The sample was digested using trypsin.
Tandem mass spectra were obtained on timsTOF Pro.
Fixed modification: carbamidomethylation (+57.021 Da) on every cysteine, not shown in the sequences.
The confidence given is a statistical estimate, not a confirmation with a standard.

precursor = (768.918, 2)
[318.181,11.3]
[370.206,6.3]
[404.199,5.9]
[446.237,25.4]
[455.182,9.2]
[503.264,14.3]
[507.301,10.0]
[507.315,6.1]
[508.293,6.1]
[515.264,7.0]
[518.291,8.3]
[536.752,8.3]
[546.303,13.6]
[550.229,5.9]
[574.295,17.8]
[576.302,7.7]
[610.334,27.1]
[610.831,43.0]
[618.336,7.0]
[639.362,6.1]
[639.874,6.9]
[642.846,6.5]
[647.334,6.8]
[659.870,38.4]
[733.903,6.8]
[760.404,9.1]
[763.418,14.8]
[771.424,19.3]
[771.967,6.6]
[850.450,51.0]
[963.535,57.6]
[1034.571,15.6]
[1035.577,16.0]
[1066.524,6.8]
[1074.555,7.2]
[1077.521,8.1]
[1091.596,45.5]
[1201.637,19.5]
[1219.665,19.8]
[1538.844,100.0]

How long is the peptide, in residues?
Length: 14 residues.

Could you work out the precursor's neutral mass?
1535.821 Da. Working: subtract the proton mass 1.00728 from the m/z, then multiply by 2.

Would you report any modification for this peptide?
No, none to report.

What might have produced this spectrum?
AFVQGAISQQGFKR
P(correct): 0.99

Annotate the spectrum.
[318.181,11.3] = b3
[370.206,6.3] = internal QGAI
[404.199,5.9] = unknown
[446.237,25.4] = b4
[455.182,9.2] = unknown
[503.264,14.3] = b5
[507.301,10.0] = y4
[507.315,6.1] = unknown
[508.293,6.1] = unknown
[515.264,7.0] = unknown
[518.291,8.3] = unknown
[536.752,8.3] = unknown
[546.303,13.6] = y10^2
[550.229,5.9] = unknown
[574.295,17.8] = b6
[576.302,7.7] = unknown
[610.334,27.1] = y11^2
[610.831,43.0] = unknown
[618.336,7.0] = y5-17
[639.362,6.1] = unknown
[639.874,6.9] = unknown
[642.846,6.5] = unknown
[647.334,6.8] = unknown
[659.870,38.4] = y12^2
[733.903,6.8] = unknown
[760.404,9.1] = p-17^2
[763.418,14.8] = y6
[771.424,19.3] = unknown
[771.967,6.6] = unknown
[850.450,51.0] = y7
[963.535,57.6] = y8
[1034.571,15.6] = y9
[1035.577,16.0] = y9 M+1
[1066.524,6.8] = unknown
[1074.555,7.2] = y10-17
[1077.521,8.1] = unknown
[1091.596,45.5] = y10
[1201.637,19.5] = y11-18
[1219.665,19.8] = y11
[1538.844,100.0] = unknown

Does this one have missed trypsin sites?
It contains 1, located after K13.

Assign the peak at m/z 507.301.
Ion y4 is the peak at m/z 507.301: the last 4 residues (GFKR), charge 1+.